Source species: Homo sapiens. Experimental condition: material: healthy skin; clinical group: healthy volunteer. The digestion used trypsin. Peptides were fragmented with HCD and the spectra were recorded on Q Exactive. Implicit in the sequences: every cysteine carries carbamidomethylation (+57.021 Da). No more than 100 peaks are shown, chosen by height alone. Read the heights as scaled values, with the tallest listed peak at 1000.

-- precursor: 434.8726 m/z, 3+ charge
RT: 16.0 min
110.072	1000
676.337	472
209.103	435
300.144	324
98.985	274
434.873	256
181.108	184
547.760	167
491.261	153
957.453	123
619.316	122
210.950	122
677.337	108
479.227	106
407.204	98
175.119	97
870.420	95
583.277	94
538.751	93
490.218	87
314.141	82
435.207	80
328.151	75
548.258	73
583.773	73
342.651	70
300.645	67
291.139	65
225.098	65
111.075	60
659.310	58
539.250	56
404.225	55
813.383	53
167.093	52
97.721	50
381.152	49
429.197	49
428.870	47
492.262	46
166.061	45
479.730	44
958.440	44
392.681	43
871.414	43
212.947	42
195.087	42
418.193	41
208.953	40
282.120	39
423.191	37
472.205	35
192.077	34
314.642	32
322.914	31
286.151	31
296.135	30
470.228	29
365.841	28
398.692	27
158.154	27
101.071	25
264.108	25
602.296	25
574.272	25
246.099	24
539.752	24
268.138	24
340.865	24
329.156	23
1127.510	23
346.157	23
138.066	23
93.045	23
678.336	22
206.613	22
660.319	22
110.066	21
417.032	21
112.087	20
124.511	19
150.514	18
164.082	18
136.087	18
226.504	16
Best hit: HAHSGHGQSTQR
How sure: 0.99
Molecular formula: C51H79N23O18
Precursor mass error: -1.1 ppm
Protein match: Filaggrin-2 (FLG2, Q5D862)
Location: 2082-2093
Taxon: Homo sapiens
Peak annotations:
101.071	Q immonium
110.072	H immonium
111.075	H immonium M+1
112.087	R-NH3 immonium
167.093	internal GH-CO
175.119	y1
181.108	a2
195.087	internal GH
209.103	b2
225.098	internal HS
264.108	internal HSG-H2O
282.120	internal HSG
286.151	y2-NH3
296.135	internal AHS
314.141	b6++
314.642	b6++ M+1
328.151	b3-H2O
329.156	b3-H2O M+1
342.651	b7++
346.157	b3
398.692	y7-NH3++
404.225	y3
407.204	y7++
428.870	precursor-H2O+++
429.197	precursor-NH3+++
434.873	precursor+++
435.207	precursor+++ M+1
470.228	y9-H2O++
472.205	b5-H2O
479.227	y9++
479.730	y9++ M+1
490.218	b5
491.261	y4
492.262	y4 M+1
538.751	y10-H2O++
539.250	y10-H2O++ M+1
539.752	y10-H2O++ M+2
547.760	y10++
548.258	y10++ M+1
574.272	y11-H2O++
583.277	y11++
583.773	y11++ M+1
602.296	y5-NH3
619.316	y5
659.310	y6-NH3
660.319	y6-NH3 M+1
676.337	y6
677.337	y6 M+1
678.336	y6 M+2
813.383	y7
870.420	y8
957.453	y9